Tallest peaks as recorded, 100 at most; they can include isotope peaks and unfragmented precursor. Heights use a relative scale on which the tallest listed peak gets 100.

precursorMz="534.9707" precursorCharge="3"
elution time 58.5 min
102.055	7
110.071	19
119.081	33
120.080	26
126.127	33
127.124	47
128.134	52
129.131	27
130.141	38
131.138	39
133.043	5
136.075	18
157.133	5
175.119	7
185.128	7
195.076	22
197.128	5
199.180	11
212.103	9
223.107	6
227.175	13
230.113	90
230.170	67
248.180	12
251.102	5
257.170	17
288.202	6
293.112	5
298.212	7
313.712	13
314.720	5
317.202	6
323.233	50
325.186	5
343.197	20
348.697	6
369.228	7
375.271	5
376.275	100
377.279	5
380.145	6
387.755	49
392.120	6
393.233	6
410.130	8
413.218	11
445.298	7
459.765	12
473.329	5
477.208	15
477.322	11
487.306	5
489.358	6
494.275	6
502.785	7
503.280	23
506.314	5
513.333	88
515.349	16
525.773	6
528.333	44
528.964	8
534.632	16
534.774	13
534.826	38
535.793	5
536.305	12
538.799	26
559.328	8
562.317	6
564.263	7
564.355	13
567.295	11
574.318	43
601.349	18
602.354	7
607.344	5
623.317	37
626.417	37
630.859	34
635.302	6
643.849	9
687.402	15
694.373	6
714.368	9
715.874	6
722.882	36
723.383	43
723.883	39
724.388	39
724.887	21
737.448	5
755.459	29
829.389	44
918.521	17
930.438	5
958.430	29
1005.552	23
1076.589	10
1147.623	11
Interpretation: TQILAASYELHK[+229.1629] - 0.99
Molecular formula: C70[13C]4H120N17[15N]O21
Mass error: -4.8 ppm
Explained intensity: 55%
Bonds covered: 10 of 11
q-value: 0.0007
Observed mass: 1601.890 Da
Order taken from the database: T1-Q2
Marked peaks:
376.275  y_1
513.333  y_2
257.170  y_2²⁺
626.417  y_3
313.712  y_3²⁺
755.459  y_4
918.521  y_5
459.765  y_5²⁺
1005.552  y_6
503.280  y_6²⁺
1076.589  y_7
538.799  y_7²⁺
1147.623  y_8
574.318  y_8²⁺
630.859  y_9²⁺
687.402  y_10²⁺
230.113  b_2
343.197  b_3
737.448  y_4-H2O
369.228  y_4-H2O²⁺
494.275  y_6-H2O²⁺
212.103  b_2-H2O
325.186  b_3-H2O
528.964  prec-H2O³⁺
157.133  int. LA-CO
185.128  int. LA
199.180  int. IL-CO
223.107  int. SY-CO
227.175  int. IL
251.102  int. SY
293.112  int. YE
298.212  int. ILA
380.145  int. SYE
102.055  imm. E
110.071  imm. H
136.075  imm. Y
230.170  tag ion
126.127  reporter
127.124  reporter
128.134  reporter
129.131  reporter
130.141  reporter
131.138  reporter
377.279  y_1 M+1

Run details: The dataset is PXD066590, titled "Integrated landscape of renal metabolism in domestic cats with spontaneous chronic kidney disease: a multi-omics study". Sample origin: Felis catus. Conditions of this sample: material: kidney cortex. Digestion protease: trypsin. MS used: Orbitrap Fusion Lumos.